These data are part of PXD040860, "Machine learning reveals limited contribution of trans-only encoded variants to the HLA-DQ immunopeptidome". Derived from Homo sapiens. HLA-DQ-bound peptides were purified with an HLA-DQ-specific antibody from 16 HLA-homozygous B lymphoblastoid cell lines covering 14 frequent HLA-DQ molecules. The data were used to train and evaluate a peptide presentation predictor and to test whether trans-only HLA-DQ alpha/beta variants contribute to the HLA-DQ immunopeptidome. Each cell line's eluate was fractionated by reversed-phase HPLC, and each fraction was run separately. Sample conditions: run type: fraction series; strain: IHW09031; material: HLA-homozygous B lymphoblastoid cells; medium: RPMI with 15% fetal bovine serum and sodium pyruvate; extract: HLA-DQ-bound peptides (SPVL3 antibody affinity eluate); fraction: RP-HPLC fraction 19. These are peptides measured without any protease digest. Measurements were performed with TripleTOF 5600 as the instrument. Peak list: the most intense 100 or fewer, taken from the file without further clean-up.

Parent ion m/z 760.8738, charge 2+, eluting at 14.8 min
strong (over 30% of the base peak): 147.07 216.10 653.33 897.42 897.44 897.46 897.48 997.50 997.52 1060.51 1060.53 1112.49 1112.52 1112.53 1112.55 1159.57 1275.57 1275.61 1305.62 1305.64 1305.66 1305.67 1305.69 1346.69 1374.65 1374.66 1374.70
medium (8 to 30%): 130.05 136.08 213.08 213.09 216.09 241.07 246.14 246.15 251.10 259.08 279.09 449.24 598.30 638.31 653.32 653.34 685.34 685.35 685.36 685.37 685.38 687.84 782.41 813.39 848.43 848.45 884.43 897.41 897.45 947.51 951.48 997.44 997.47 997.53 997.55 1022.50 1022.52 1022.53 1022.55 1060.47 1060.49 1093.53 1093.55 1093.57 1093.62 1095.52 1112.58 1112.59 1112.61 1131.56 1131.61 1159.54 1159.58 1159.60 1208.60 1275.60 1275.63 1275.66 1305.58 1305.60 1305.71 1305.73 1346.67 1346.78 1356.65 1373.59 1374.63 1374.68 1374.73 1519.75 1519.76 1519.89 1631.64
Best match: TNPDAASRAIDYVQ [0.99]
Chemical formula: C64H101N19O24
Monoisotopic mass: 1519.7267 Da
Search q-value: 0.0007
Protein's organism: Homo sapiens
Peaks accounted for: y2 +VQ 246.15, y8 951.48, y9 +A 1022.52, y10 +A 1093.57, y11 +D 1208.60, y12 +P 1305.64, y12^2+ 653.33, b2 +TN 216.10, b8 813.39, b9 +A 884.43, b10 +I 997.50, b11 +D 1112.53, b12 +Y 1275.60, b12^2+ 638.31, b13 +V 1374.66, b13^2+ 687.84, y1-NH3 130.05, b11-NH3 1095.52, b13-H2O 1356.65, a13 1346.67, internal-PDAASR 598.30, Imm-Y 136.08